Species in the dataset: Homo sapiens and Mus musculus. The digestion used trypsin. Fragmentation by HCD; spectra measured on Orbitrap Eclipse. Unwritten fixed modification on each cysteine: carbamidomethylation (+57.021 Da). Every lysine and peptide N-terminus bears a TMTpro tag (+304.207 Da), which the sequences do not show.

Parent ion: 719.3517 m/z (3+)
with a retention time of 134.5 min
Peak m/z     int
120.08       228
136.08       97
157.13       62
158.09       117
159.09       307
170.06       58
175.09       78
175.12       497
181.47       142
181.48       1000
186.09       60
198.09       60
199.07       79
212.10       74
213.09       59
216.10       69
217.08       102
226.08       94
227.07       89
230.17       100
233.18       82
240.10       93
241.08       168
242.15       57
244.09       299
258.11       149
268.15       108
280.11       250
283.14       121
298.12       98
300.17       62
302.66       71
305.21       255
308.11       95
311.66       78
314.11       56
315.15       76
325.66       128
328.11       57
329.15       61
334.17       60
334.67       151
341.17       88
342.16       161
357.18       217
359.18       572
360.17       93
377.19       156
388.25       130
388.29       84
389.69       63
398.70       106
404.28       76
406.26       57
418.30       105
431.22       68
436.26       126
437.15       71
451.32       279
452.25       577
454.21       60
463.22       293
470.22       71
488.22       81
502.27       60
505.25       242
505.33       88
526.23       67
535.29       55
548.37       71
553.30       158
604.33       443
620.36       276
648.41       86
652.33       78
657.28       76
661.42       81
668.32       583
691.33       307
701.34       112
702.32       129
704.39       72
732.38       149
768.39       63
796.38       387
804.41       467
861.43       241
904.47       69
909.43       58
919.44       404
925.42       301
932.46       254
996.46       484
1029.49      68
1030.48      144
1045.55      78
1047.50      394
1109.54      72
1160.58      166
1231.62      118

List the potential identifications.
M[+15.9949]TDQEAIQDLWQW[+15.9949]R, probability 90%

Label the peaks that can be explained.
y1-17 158.09, imm(W) 159.09, y1 175.12, cleaved tag 305.21, internal-QEA 329.15, internal-IQD 357.18, y2-18 359.18, y2-17 360.17, y2 377.19, b1 452.25, y3-17 488.22, y3 505.25, b2-18 535.29, b2 553.30, b3-64 604.33, b3 668.32, y4 691.33, b4-64 732.38, a4 768.39, b4 796.38, y5 804.41, b5-64 861.43, y6 919.44, b5 925.42, b6-64 932.46, b6 996.46, y7-18 1029.49, y7-17 1030.48, b7-64 1045.55, y7 1047.50, b7 1109.54, y8 1160.58, y9 1231.62

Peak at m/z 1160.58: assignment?
Peak m/z 1160.58 -> y8: the last 8 residues (IQDLWQWR), charge 1+.